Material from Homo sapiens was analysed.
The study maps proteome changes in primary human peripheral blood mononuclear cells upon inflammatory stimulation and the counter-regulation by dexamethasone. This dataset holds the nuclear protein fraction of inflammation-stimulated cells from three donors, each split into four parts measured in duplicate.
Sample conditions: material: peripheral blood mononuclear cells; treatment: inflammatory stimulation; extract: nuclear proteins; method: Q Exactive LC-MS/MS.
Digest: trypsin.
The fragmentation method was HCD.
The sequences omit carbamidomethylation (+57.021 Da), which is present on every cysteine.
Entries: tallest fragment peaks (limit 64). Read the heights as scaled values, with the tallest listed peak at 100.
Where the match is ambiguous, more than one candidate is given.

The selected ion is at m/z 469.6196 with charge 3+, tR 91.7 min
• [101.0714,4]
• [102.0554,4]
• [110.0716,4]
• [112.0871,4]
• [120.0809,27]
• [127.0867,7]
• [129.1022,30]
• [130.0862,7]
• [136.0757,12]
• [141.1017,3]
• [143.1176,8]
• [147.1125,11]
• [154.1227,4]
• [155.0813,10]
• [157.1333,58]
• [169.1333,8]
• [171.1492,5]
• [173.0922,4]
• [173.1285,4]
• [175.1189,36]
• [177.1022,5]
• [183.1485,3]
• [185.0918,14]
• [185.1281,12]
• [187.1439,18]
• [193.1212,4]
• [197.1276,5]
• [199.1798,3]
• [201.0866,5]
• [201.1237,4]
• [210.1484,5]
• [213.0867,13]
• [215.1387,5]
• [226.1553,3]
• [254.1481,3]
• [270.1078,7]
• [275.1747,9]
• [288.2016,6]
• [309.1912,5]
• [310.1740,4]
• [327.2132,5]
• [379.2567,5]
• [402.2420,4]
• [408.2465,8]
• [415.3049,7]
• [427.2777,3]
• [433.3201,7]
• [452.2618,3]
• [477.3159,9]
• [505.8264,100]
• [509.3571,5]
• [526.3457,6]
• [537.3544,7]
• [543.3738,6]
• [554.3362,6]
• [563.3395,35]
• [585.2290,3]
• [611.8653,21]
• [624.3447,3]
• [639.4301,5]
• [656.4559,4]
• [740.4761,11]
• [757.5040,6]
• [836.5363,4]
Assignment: ALPDGPVTIVIRR (0.99)
Elemental formula: C63H111N19O17; Mass error: -2.5 ppm; Matched intensity: 66%; Source protein: Pro-interleukin-16 (IL16, Q14005); Protein's organism: Homo sapiens; Measured neutral mass: 1405.837 Da; Order not shown by the fragments: A1-L2, P6-V7, V10-R12
Fragment assignments:
• [101.0714,4] "unassigned"
• [102.0554,4] "unassigned"
• [110.0716,4] "unassigned"
• [112.0871,4] "imm R-NH3"
• [120.0809,27] "unassigned"
• [127.0867,7] "internal-GP-CO"
• [129.1022,30] "unassigned"
• [130.0862,7] "unassigned"
• [136.0757,12] "unassigned"
• [141.1017,3] "unassigned"
• [143.1176,8] "unassigned"
• [147.1125,11] "unassigned"
• [154.1227,4] "unassigned"
• [155.0813,10] "internal-GP"
• [157.1333,58] "a2"
• [169.1333,8] "internal-PV-CO"
• [171.1492,5] "unassigned"
• [173.0922,4] "unassigned"
• [173.1285,4] "internal-VT-CO"
• [175.1189,36] "y1"
• [177.1022,5] "unassigned"
• [183.1485,3] "unassigned"
• [185.0918,14] "internal-PD-CO"
• [185.1281,12] "b2"
• [187.1439,18] "internal-TI-CO"
• [193.1212,4] "unassigned"
• [197.1276,5] "internal-PV"
• [199.1798,3] "unassigned"
• [201.0866,5] "unassigned"
• [201.1237,4] "internal-VT"
• [210.1484,5] "unassigned"
• [213.0867,13] "internal-PD"
• [215.1387,5] "internal-TI"
• [226.1553,3] "unassigned"
• [254.1481,3] "internal-GPV"
• [270.1078,7] "internal-PDG"
• [275.1747,9] "unassigned"
• [288.2016,6] "unassigned"
• [309.1912,5] "unassigned"
• [310.1740,4] "unassigned"
• [327.2132,5] "unassigned"
• [379.2567,5] "y6++"
• [402.2420,4] "unassigned"
• [408.2465,8] "y11+++"
• [415.3049,7] "unassigned"
• [427.2777,3] "y3-NH3"
• [433.3201,7] "unassigned"
• [452.2618,3] "unassigned"
• [477.3159,9] "y8++"
• [505.8264,100] "y9++"
• [509.3571,5] "unassigned"
• [526.3457,6] "y4-NH3"
• [537.3544,7] "unassigned"
• [543.3738,6] "y4"
• [554.3362,6] "y10-H2O++"
• [563.3395,35] "y10++"
• [585.2290,3] "unassigned"
• [611.8653,21] "y11++"
• [624.3447,3] "unassigned"
• [639.4301,5] "y5-NH3"
• [656.4559,4] "y5"
• [740.4761,11] "y6-NH3"
• [757.5040,6] "y6"
• [836.5363,4] "unassigned"